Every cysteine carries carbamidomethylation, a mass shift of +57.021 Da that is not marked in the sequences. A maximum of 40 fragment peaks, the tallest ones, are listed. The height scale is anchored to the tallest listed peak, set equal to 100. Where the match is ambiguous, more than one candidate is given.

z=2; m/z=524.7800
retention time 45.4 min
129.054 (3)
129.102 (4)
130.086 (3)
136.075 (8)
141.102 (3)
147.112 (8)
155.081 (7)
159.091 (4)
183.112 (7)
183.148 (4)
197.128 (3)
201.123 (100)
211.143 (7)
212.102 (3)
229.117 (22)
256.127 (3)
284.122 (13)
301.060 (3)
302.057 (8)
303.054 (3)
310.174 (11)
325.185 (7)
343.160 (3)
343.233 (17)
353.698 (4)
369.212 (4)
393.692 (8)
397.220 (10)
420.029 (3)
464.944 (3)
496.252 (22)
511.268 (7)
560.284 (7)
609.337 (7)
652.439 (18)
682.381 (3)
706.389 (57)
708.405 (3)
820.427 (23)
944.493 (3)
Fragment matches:
ion	m/z
y1	147.11
y2	310.17
y3	496.25
y4	609.34
y5	706.39
y5^2	353.70
y6	820.43
b2	229.12
b3	343.16
y1-18	129.10
y1-17	130.09
a2	201.12
PL-28 internal	183.15
PL internal	211.14
NP internal	212.10
LNP internal	325.19
PLW internal	397.22
PLWY internal	560.28
immonium Y	136.08
immonium W	159.09
ID: DLNPLWYK, probability 90%
Modifications: none | Molecular formula: C51H73N11O13 | Theoretical neutral mass: 1047.5389 Da | Intensity explained: 72% | Observed mass: 1047.545 Da

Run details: The specimen is from Homo sapiens. Note that fragmentation was by HCD.